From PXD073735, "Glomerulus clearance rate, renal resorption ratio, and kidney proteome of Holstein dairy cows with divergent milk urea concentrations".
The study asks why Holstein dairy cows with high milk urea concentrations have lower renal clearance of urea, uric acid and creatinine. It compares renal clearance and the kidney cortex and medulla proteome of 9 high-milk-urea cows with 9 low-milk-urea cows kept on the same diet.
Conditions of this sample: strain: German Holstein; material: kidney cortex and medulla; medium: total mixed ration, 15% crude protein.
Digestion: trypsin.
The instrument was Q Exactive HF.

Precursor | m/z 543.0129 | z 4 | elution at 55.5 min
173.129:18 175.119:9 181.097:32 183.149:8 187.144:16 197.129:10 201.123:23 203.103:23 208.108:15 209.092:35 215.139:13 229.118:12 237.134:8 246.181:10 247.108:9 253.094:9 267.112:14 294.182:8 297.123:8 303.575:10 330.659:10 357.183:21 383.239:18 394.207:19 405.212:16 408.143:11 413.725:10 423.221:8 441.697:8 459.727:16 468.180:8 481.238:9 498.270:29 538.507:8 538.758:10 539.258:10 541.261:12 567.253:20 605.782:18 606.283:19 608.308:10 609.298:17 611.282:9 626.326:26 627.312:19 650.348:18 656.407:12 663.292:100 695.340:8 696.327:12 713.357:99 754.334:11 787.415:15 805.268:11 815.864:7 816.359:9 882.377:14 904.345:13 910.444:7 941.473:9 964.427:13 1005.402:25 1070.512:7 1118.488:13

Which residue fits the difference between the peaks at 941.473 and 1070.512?
The residue matching the gap of 129.039 is glutamate (E), residue mass 129.043.

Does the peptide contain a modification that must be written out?
No reportable modification.

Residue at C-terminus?
Residue: lysine (K).

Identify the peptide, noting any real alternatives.
- QPLTVEHMYEDISQDHVK (99%)

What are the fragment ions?
663.292: b_11-H2O++
713.357: y_6
209.092: b_2-NH3
498.270: y_4
626.326: y_5
201.123: int(TV)
357.183: y_6++
394.207: b_7-H2O++
606.283: b_10-NH3++
383.239: y_3
650.348: b_6-H2O
173.129: int(TV-CO)
605.782: b_10-H2O++
609.298: y_5-NH3
405.212: y_7-NH3++
187.144: int(LT-CO)
459.727: b_8-H2O++
208.108: b_2-H2O
787.415: b_7-H2O
215.139: int(LT)
229.118: int(VE)
541.261: b_9-H2O++
696.327: y_6-NH3
408.143: int(YED)
413.725: y_7++
246.181: y_2
608.308: y_5-H2O
538.758: prec-NH3++++
197.129: int(LT-H2O)
816.359: y_13++ isotope
481.238: y_4-NH3
253.094: int(DH)
941.473: y_8
237.134: int(HV)
538.507: prec-H2O++++
695.340: y_6-H2O
423.221: b_4-NH3
1070.512: y_9
815.864: y_13++

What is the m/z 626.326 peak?
The ion at m/z 626.326 is y_5, corresponding to the last 5 residues (QDHVK), charge 1+.

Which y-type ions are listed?
y2, y3, y4, y5, y6, y7, y8, y9 and y13.

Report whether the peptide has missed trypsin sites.
Zero.

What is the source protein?
Ubiquitin-like-conjugating enzyme ATG3 (ATG3, Q0VCL3), residues 225 to 242.